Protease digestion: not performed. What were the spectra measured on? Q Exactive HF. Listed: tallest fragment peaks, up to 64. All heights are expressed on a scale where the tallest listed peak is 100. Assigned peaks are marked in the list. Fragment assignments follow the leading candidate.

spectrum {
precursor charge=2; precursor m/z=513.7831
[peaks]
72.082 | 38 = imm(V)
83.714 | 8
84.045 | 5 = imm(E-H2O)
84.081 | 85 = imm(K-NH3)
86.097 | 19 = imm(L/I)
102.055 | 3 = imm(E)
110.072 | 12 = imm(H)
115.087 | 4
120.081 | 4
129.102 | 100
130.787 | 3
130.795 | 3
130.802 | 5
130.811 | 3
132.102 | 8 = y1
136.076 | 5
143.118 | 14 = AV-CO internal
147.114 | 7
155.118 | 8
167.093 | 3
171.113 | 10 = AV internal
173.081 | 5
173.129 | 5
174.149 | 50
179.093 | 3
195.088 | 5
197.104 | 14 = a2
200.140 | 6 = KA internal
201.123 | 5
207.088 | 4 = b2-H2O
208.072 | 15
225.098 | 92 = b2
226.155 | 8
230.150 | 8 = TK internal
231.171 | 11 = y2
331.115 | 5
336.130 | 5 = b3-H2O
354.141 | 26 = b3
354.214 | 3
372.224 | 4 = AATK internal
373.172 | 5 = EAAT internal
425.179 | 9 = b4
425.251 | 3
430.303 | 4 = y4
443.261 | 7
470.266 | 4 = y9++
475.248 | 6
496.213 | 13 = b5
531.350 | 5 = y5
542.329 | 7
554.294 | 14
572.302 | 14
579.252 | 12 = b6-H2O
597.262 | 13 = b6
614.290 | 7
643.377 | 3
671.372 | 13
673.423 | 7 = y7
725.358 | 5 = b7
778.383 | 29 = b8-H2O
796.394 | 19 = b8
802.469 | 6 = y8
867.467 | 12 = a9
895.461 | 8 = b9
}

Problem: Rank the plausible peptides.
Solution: SHEAATKAVL
P(correct): 0.99

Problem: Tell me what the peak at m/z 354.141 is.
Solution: At m/z 354.141: b3, corresponding to the first 3 residues (SHE), charge 1+.

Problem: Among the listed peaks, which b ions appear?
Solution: b2, b3, b4, b5, b6, b7, b8 and b9.